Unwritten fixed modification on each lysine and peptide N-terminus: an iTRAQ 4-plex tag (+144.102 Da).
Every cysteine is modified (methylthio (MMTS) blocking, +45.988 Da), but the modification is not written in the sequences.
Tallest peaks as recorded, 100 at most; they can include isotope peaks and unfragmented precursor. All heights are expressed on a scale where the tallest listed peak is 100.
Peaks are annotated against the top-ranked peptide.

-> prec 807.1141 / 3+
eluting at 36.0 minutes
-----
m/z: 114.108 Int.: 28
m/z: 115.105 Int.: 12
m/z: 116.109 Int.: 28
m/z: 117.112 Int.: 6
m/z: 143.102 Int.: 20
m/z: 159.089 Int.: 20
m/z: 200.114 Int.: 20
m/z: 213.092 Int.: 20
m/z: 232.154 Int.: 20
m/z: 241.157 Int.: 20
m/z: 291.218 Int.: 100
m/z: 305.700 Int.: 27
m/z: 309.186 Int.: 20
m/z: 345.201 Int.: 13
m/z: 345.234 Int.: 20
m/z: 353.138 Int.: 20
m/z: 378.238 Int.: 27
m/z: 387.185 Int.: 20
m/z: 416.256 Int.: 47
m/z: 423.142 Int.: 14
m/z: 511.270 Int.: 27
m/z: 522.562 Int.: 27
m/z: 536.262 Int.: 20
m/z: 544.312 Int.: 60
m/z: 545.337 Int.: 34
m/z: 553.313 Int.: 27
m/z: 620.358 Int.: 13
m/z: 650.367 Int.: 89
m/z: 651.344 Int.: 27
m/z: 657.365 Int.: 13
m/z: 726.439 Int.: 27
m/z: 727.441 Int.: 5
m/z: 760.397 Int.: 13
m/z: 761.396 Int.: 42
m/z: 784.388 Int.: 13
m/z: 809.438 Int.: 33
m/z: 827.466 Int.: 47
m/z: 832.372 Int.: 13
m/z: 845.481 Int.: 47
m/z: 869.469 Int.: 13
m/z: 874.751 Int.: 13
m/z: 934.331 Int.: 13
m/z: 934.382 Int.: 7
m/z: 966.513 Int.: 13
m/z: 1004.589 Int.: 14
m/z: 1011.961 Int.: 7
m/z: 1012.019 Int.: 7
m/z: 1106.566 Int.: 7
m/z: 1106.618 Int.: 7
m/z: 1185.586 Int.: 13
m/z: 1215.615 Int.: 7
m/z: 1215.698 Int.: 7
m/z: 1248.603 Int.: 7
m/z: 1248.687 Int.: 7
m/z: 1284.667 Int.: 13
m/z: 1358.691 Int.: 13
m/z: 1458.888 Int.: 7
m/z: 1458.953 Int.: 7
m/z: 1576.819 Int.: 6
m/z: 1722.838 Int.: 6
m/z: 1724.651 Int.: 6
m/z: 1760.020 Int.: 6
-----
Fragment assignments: 291.218 y1 +K, 553.313 y3 +FD, 650.367 y4 +P, 1004.589 y7 +LIQ, 345.234 b2 +SI, 416.256 b3 +A, 544.312 b4 +Q, 845.481 b7 +IST, 1215.615 b11, 536.262 y3-NH3, 760.397 y5-H2O, 761.396 y5-NH3, 726.439 b6-H2O, 827.466 b7-H2O, 1284.667 b12-H2O, 114.108 reporter ion, 115.105 reporter ion, 116.109 reporter ion, 117.112 reporter ion, 727.441 b6-H2O M+1
Likeliest peptide: SIAQISTPDASSLLIQPFDK - 90%
Modified residues: only the fixed ones
Elemental formula: C103[13C]6H179N25[15N]2O34
Precursor mass error: -1.9 ppm
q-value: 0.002
Source protein: Ribosome-recycling factor, chloroplastic (COLO4_09086, A0A1R3KDD5)
Location: 148-167
Organism: Corchorus olitorius
Measured neutral mass: 2418.320 Da
Order taken from the database: S1-I2, I5-T7, P8-S11, S12-L13, L14-Q16, F18-D19

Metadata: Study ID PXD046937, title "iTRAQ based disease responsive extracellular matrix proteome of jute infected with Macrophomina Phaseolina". Sample origin: Corchorus olitorius. Sample conditions: run type: fraction series; material: seedling extracellular matrix; extract: CaCl2-extracted cell wall proteins; itraq mix: uninfected control (114), Macrophomina phaseolina infected 24 h (115), 48 h (116), 96 h (117); fraction: SCX fraction 5. Protease used: trypsin. Instrument: TripleTOF 6600.